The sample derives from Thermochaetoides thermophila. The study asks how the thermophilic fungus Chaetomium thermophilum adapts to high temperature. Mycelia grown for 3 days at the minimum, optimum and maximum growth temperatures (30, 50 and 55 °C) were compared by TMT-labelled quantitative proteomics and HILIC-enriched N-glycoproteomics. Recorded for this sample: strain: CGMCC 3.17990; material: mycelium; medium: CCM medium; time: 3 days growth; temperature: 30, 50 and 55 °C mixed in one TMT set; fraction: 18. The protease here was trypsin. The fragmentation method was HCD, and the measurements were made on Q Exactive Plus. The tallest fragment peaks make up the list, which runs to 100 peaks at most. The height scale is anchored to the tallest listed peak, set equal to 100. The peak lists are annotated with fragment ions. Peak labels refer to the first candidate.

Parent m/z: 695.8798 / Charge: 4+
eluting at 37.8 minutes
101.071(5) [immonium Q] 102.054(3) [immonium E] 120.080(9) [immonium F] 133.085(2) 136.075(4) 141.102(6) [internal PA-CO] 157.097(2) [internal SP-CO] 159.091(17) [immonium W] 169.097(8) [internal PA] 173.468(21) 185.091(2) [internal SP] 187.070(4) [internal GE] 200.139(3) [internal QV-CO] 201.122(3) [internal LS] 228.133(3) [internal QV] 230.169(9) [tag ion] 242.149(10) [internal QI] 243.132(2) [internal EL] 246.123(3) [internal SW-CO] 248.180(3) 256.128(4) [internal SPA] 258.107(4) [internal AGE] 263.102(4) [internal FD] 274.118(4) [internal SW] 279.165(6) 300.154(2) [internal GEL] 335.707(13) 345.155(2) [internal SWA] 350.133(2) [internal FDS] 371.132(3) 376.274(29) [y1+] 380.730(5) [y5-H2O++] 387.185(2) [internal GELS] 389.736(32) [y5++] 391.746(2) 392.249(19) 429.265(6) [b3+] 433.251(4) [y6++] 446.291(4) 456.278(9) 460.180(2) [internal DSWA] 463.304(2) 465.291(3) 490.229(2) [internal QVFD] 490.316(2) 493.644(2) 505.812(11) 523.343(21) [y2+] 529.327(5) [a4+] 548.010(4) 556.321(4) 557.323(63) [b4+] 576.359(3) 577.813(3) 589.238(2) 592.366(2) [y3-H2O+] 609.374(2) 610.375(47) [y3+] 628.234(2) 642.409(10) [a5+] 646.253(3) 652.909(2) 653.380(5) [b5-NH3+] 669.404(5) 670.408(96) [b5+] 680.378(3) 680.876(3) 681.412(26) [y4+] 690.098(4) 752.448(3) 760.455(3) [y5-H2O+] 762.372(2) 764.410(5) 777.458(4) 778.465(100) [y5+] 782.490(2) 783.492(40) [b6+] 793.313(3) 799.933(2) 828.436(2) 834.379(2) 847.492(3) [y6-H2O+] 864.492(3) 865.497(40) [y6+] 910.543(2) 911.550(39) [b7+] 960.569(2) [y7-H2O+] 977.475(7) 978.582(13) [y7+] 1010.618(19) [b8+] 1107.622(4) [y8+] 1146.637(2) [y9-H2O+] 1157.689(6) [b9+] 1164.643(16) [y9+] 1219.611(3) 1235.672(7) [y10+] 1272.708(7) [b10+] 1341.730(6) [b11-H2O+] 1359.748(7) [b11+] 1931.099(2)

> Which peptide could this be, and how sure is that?
[TMT6plex]-AGAQIIQVFDSWAGELSPASFK[TMT6plex]
Probability correct: 0.99

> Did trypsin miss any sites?
Missed cleavages: none.